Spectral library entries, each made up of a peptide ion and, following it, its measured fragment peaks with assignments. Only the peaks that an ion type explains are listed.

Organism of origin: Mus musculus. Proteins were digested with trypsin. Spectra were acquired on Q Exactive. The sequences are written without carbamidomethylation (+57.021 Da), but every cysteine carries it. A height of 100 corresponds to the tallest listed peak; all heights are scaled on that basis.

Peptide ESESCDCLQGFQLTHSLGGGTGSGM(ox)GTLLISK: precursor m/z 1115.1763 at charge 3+
234.144 100 y2+
328.112 55 b3-H2O+
346.124 20 b3+
347.227 74 y3+
363.095 33 int(SCD)
415.144 50 b4-H2O+
436.092 26 int(CDC)
460.311 53 y4+
523.124 18 int(SCDC)
690.199 28 b6-H2O+
708.213 16 b6+
850.229 26 b7-H2O+
935.520 22 y9+
963.303 17 b8-H2O+
1007.515 13 y21-NH3++
1022.551 17 y10+
1079.575 38 y11+
1086.071 22 y23-CH4SO++
1118.067 45 y23++
1118.573 67 y23++ 13C
1180.624 18 y12+
1182.103 16 y24++
1230.659 21 y14-CH4SO+
1237.640 24 y13+
1287.685 54 y15-CH4SO+
1294.667 29 y14+
1351.683 79 y15+
1400.768 16 y16-CH4SO+
1464.759 22 y16+
1551.797 42 y17+
1688.840 19 y18+
1789.893 14 y19+
Estimated probability: 0.99